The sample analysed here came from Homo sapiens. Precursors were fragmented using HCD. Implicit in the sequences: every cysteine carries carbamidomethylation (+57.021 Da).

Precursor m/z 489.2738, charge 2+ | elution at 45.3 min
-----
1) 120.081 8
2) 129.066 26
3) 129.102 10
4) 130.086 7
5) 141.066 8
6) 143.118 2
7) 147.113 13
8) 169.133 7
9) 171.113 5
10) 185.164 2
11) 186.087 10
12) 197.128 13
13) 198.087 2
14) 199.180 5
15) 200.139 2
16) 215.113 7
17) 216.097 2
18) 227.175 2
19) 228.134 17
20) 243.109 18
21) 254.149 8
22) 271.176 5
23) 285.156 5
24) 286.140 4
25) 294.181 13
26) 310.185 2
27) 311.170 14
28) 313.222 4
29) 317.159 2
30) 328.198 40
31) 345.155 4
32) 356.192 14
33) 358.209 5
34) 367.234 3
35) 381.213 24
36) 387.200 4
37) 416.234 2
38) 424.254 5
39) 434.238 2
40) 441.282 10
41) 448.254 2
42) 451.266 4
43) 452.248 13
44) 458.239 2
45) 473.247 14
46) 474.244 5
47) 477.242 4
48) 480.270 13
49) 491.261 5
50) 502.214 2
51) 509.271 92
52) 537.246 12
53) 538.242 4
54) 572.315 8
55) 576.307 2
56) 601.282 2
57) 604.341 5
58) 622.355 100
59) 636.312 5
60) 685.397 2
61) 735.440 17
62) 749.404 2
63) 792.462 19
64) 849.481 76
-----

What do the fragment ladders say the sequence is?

At charge 2+, a precursor m/z of 489.2738 gives a neutral mass of 976.533 Da.

y series from the C-terminal end, starting value H2O + H+ (19.018):
y1 147.113: +128.095 = K
y2 294.181: +147.068 = F
y3 381.213: +87.032 = S
y4 452.248: +71.035 = A
y5 509.271: +57.023 = G
y6 622.355: +113.084 = L/I
y7 735.440: +113.085 = L/I
y8 792.462: +57.022 = G
y9 849.481: +57.019 = G
End of the y ladder to MH+: 128.06 = a gap consistent with Q, or A + G

The b-ion series, read from the N-terminus, with a start of 1.007 (one proton):
b 129.066: +128.059 = a gap consistent with Q, or A + G
b 186.087: +57.021 = G
b 243.109: +57.022 = G
b 356.192: +113.083 = L/I

Partial sequence: [128.059]GGLLGASFK. L = Leu or Ile.

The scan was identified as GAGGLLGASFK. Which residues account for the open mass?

GA weighs 128.059, for the gap of 128.059.
Total: 976.534 Da calculated, 976.533 Da from the precursor.

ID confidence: very high
Assigned peaks: 120.081 -> imm(F), 129.066 -> b2, 129.102 -> y1-H2O, 130.086 -> y1-NH3, 143.118 -> GL-CO internal, 147.113 -> y1, 171.113 -> GL internal, 186.087 -> b3, 198.087 -> GAS-H2O internal, 199.180 -> LL-CO internal, 215.113 -> a4, 216.097 -> GAS internal, 227.175 -> LL internal, 228.134 -> GGL internal, 243.109 -> b4, 294.181 -> y2, 328.198 -> a5, 356.192 -> b5, 381.213 -> y3, 434.238 -> y4-H2O, 451.266 -> b6-H2O, 452.248 -> y4, 480.270 -> prec-H2O++, 491.261 -> y5-H2O, 509.271 -> y5, 604.341 -> y6-H2O, 622.355 -> y6, 735.440 -> y7, 792.462 -> y8, 849.481 -> y9